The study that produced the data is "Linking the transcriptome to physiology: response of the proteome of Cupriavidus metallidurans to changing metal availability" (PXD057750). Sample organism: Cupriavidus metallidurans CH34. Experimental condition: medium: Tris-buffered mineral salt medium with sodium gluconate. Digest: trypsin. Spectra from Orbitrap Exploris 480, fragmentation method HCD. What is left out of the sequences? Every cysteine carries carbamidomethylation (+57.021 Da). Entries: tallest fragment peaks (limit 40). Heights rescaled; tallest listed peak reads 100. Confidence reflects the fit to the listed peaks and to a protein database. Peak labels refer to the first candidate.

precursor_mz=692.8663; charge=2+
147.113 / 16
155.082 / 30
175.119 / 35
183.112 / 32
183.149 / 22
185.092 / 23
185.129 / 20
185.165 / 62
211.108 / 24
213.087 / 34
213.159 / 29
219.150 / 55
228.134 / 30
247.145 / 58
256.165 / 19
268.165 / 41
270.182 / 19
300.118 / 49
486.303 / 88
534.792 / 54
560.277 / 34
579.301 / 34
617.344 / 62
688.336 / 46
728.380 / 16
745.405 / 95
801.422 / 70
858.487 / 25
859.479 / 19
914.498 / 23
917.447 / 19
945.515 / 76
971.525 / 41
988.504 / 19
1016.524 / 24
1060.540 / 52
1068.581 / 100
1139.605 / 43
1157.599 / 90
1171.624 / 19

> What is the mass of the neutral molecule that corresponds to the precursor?
In daltons, 1383.718, from (m/z − 1.00728) × 2.

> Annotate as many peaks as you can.
175.119 is y1, 486.303 is y4, 617.344 is y5, 745.405 is y6, 858.487 is y7, 945.515 is y8, 1060.540 is y9, 1157.599 is y10, 579.301 is y10 2+, 228.134 is b2, 728.380 is y6-NH3, 211.108 is b2-NH3, 185.092 is internal PD-CO, 213.087 is internal PD, 300.118 is internal PDS

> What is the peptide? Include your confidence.
LNPDSIQMPITR (confidence 0.99)
Further peaks fit a co-eluting peptide: FVAPGILQAGEQR, charge 2, m/z 693.38; its peaks: 247.145 is b2, 560.277 is y5, 688.336 is y6, 801.422 is y7, 914.498 is y8, 971.525 is y9, 1068.581 is y10